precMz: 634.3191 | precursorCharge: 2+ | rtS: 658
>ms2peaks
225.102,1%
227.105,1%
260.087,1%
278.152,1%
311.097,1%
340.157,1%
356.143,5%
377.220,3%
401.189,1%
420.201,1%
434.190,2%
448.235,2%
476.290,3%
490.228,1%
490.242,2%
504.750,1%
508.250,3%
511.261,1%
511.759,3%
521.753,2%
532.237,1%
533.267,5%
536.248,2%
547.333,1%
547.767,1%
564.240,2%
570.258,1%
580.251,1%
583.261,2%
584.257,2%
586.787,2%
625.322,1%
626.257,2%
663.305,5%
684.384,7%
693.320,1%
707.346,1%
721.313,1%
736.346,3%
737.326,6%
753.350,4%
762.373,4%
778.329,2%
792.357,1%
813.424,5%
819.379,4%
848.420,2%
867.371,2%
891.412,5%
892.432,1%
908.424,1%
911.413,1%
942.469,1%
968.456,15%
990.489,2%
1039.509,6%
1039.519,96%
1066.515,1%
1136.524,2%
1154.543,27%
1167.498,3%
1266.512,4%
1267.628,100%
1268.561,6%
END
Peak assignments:
278.15 → y2
356.14 → int. PEE
377.22 → y3
476.29 → y4
511.26 → y9-H2O 2+
511.76 → y9-NH3 2+
547.33 → y5
564.24 → int. PEEHA
584.26 → b5
625.32 → prec-H2O 2+
663.31 → int. PEEHAV
684.38 → y6
693.32 → a6
721.31 → b6
792.36 → b7
813.42 → y7
891.41 → b8
942.47 → y8
990.49 → b9
1039.52 → y9
1136.52 → y10-H2O
1154.54 → y10
1267.63 → prec
Shortlist:
- IDPEEHAVVMK - 99%
Calculated monoisotopic mass: 1266.6278 Da
Error: -3.3 ppm
Share of listed intensity explained: 73%
Bonds covered: 9 of 10
Source protein: Putative signal transduction protein with EFhand domain (Amuc_0274, B2UMR0)
Protein positions: 192-202

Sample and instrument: The sample analysed here came from Akkermansia muciniphila ATCC BAA-835. Conditions of this sample: strain: ATCC BAA-835; treatment: monoculture; medium: BHI base medium; material: cell pellet; time: 24 h. Enzyme: trypsin. Acquired on timsTOF Pro.